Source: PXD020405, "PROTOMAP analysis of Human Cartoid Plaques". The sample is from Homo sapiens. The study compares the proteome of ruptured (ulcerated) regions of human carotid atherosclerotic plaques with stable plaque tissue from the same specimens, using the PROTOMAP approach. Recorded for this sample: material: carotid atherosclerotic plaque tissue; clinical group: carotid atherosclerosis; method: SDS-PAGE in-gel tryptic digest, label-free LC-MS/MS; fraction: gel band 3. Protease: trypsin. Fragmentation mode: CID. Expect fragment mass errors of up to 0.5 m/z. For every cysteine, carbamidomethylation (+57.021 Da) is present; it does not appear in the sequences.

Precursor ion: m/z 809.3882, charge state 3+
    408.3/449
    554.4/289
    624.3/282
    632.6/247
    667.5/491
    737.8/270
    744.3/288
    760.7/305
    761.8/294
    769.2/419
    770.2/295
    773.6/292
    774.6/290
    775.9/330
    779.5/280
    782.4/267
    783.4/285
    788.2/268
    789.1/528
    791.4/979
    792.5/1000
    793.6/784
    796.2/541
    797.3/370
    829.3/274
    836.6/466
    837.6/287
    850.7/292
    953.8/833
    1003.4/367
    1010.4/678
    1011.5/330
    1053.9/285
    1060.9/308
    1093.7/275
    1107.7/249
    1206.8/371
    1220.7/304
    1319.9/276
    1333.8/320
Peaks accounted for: 408.3 (y3 +TCK) | 779.5 (y6 +EEI) | 836.6 (y7 +G) | 1093.7 (y9 +QE) | 1107.7 (b9) | 554.4 (b9++) | 1220.7 (b10 +L) | 1333.8 (b11 +I) | 667.5 (b11++) | 796.2 (b13++ +QE) | 953.8 (b16++ +GEE) | 1010.4 (b17++ +I) | 1060.9 (b18++ +T) | 837.6 (y7 13C)
Possible peptides:
1. VSVLCQE[Methyl]NYLIQEGEEITCK, 0.25
2. VSVLCQENYLIQE[Methyl]GEEITCK, 0.05
3. something unlisted, 0.70
The doubt is over which residue is modified.
Neutral mass: 2425.143 Da